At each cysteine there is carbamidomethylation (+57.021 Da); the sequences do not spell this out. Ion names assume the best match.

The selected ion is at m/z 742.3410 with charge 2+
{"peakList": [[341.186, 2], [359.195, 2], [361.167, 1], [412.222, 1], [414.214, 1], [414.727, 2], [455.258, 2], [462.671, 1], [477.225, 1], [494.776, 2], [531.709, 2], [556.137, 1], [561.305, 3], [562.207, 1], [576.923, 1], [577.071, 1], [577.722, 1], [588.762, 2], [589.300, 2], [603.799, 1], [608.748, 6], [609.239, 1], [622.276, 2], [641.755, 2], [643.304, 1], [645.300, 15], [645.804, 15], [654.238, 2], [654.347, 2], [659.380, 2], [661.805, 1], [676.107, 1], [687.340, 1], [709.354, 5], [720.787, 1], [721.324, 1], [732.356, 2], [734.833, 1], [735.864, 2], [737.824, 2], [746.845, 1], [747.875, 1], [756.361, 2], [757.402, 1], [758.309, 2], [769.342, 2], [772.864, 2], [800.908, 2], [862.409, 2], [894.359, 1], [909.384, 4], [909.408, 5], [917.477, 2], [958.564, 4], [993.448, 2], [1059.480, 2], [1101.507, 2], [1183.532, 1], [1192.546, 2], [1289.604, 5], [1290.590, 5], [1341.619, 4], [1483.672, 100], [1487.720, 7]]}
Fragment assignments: 561.305 -> y5, 862.409 -> y7 +WD, 993.448 -> y8 +M, 1192.546 -> y11 +GAA, 1289.604 -> y12 +P, 645.300 -> y12^2, 622.276 -> b7, 1483.672 -> p, 645.804 -> y12^2 M+1
Best candidate: GHPGAAMWDDAISR - strong
Monoisotopic mass: 1482.6674 Da; Precursor mass error: +0.0 ppm; Bond coverage: 5 of 13; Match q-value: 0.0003; Taxon: Caulobacter vibrioides; Measured neutral mass: 1482.667 Da; Order not fixed by the main ion series: G1-H2, G4-A6, W8-D9, D10-R14

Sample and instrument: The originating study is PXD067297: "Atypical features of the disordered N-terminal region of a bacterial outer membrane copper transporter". Biological source: Caulobacter vibrioides NA1000. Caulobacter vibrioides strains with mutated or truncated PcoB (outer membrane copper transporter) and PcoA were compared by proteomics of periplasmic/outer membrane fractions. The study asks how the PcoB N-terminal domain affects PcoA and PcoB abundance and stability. Recorded for this sample: strain: NA1000; medium: PYE. Proteins were subjected to digestion with trypsin. Analysis was carried out on timsTOF Pro.